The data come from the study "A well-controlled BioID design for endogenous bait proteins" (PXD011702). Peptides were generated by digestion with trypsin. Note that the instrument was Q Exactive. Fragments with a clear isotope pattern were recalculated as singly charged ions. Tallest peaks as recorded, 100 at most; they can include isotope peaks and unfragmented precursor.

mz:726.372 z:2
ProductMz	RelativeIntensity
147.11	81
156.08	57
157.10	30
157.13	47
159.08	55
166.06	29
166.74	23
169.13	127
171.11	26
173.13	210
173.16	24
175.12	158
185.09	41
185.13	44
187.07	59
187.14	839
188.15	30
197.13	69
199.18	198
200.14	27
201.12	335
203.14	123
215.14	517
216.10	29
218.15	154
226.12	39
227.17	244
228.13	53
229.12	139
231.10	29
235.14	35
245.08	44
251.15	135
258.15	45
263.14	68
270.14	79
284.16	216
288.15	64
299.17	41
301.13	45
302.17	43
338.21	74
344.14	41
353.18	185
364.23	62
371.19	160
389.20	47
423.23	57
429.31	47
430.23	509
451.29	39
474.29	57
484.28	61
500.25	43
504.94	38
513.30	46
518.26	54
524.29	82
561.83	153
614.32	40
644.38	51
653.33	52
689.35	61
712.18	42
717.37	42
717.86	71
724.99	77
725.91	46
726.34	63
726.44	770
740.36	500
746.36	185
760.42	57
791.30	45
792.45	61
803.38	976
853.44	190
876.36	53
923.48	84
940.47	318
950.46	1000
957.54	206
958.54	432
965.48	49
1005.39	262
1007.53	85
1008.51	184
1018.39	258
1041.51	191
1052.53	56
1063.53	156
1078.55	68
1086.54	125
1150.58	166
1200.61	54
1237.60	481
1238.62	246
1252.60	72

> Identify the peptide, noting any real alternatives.
1. TISSLFGGGTTPDAK | 99%

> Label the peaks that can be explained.
y1 (147.11) | int GT (159.08) | int DA (187.07) | a2 (187.14) | a2 iso1 (188.15) | b2-H2O (197.13) | y2-H2O (200.14) | y2-NH3 (201.12) | b2 (215.14) | int GGT (216.10) | y2 (218.15) | int ISS-H2O (270.14) | b3-H2O (284.16) | int ISS (288.15) | b3 (302.17) | b4-H2O (371.19) | b4 (389.20) | y4 (430.23) | b5-H2O (484.28) | y6-H2O (614.32) | y7 (689.35) | parent-H2O(2+) (717.37) | parent-NH3(2+) (717.86) | y8 (746.36) | y9 (803.38) | y10 (950.46) | y11 (1063.53) | y12 (1150.58) | y13 (1237.60)

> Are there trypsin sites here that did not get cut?
Missed cleavages: none.

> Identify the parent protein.
Hypoxia up-regulated protein 1 (HYOU1, Q9Y4L1), residues 580 to 594.

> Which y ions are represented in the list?
y1, y2, y4, y7, y8, y9, y10, y11, y12 and y13.